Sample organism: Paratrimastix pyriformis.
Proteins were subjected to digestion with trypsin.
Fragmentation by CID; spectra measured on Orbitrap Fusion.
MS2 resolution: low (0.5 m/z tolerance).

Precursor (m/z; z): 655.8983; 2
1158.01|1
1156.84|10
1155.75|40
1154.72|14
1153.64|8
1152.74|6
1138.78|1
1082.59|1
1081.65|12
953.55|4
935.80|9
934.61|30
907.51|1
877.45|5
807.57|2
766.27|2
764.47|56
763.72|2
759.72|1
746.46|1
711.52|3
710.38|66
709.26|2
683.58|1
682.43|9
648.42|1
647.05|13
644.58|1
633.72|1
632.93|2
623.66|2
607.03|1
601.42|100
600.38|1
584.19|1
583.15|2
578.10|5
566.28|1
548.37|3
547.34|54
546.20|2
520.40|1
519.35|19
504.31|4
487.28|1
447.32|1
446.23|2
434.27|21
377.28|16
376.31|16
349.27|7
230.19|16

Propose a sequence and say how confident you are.
  [TMT6plex]-FGIYPQK[TMT6plex]	99%

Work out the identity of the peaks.
376.31 y1; 504.31 y2; 601.42 y3; 764.47 y4; 877.45 y5; 934.61 y6; 377.28 b1; 434.27 b2; 547.34 b3; 710.38 b4; 349.27 a1; 519.35 a3; 682.43 a4; 647.05 prec-H2O 2+; 548.37 b3 isotope; 711.52 b4 isotope; 935.80 y6 isotope

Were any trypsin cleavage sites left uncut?
Missed sites: 0.

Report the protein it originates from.
dihydropyrimidinase (PAPYR_8362, A0ABQ8UDF3), residues 509 to 515.

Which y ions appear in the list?
y1, y2, y3, y4, y5 and y6.

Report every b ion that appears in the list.
b1, b2, b3 and b4.